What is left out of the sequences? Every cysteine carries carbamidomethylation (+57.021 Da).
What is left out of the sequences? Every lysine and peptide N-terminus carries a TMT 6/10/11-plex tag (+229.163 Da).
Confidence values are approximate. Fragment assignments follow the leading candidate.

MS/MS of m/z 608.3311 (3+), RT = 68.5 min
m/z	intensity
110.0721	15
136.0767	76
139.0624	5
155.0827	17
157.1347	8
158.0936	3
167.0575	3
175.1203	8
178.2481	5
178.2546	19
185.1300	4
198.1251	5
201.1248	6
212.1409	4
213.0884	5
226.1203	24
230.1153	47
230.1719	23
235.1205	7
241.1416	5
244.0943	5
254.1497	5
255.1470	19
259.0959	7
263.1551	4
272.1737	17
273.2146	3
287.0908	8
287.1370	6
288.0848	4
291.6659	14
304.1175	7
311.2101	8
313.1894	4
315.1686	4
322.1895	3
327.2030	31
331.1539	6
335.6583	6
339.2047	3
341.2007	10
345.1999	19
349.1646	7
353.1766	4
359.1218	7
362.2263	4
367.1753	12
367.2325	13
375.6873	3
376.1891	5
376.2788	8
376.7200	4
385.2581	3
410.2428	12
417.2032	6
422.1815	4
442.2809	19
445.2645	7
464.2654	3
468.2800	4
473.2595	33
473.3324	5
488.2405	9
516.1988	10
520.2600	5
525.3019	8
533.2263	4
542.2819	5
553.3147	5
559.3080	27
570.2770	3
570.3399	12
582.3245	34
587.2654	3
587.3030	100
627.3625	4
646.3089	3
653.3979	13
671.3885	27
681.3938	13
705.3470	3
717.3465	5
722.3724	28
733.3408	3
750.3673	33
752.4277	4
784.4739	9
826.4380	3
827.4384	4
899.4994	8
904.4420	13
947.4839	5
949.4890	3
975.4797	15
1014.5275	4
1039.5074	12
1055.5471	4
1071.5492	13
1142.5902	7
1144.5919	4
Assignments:
175.1203 → y1 +R
272.1737 → y2 +P
385.2581 → y3 +L
442.2809 → y4 +G
570.3399 → y5 +Q
671.3885 → y6 +T
784.4739 → y7 +I
899.4994 → y8 +D
1014.5275 → y9 +D
1071.5492 → y10 +G
1142.5902 → y11 +A
367.2325 → b1 +H
468.2800 → b2 +T
525.3019 → b3 +G
263.1551 → b3++
582.3245 → b4 +G
291.6659 → b4++
681.3938 → b5 +V
341.2007 → b5++
752.4277 → b6 +A
376.7200 → b6++
1039.5074 → b9 +GDD
520.2600 → b9++
158.0936 → y1-NH3
255.1470 → y2-NH3
553.3147 → y5-NH3
254.1497 → b3-H2O++
653.3979 → a5
244.0943 → internal-AGD
287.1370 → internal-TQG
288.0848 → internal-GDD
315.1686 → internal-TGGV
359.1218 → internal-AGDD
110.0721 → immonium H
230.1719 → tag ion
Putative peptide: HTGGVAGDDITQGLPR [almost certain, 99%]
Modifications: only the fixed ones; Calculated monoisotopic mass: 1821.9536 Da; Precursor error: +9.8 ppm; Matched intensity: 32%; Source protein: DNA-directed RNA polymerase subunit beta' (rpoC, Q250N9); Observed mass: 1821.971 Da; Peptide ends: one end was not made by the enzyme; Order not fixed by the main ion series: none

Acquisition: Species sampled: Desulfitobacterium hafniense DCB-2. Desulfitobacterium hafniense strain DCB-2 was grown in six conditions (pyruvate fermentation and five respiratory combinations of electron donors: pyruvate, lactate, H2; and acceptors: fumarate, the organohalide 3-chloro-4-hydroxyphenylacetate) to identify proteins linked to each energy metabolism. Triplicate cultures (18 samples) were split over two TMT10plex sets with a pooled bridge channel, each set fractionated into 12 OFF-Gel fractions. Conditions of this sample: strain: DCB-2; material: cells; extract: OFF-Gel peptide fraction; fraction: 04. Digestion protease: trypsin. The peptide ions were fragmented by HCD; the mass spectrometer was Orbitrap Fusion Lumos.